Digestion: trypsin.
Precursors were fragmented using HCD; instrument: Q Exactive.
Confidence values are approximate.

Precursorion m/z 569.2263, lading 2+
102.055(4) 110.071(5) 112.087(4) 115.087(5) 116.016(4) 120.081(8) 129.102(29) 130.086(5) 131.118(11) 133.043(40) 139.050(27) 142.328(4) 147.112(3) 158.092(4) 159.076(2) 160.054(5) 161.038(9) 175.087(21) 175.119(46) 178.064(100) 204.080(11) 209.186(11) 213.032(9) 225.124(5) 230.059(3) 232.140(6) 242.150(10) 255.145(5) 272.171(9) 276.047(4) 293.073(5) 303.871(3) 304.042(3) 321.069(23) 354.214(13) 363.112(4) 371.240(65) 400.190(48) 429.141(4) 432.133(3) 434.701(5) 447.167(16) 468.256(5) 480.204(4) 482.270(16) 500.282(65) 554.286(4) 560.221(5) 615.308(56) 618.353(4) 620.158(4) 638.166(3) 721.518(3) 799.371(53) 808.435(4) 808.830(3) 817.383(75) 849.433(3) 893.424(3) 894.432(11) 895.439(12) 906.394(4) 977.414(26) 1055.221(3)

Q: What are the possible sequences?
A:
- C[Carbamidomethyl]C[Carbamidomethyl]W[Oxidation]DEPVR: 90%

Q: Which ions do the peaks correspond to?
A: 102.055 is imm(E), 112.087 is imm(R-NH3), 133.043 is a1, 158.092 is y1-NH3, 175.119 is y1, 293.073 is a2, 321.069 is b2, 354.214 is y3-NH3, 363.112 is internal-C[Carbamidomethyl]W[Oxidation], 371.240 is y3, 400.190 is y6-H2O++, 480.204 is y7-H2O++, 482.270 is y4-H2O, 500.282 is y4, 560.221 is precursor-H2O++, 615.308 is y5, 620.158 is b4-H2O, 638.166 is b4, 799.371 is y6-H2O, 817.383 is y6, 977.414 is y7

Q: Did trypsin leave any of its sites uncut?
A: Count: 0.

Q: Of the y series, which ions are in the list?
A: y1, y3, y4, y5, y6 and y7.

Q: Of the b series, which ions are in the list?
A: b2 and b4.

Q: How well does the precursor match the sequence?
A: The m/z calculates to 569.2262, so the error is +0.1 ppm.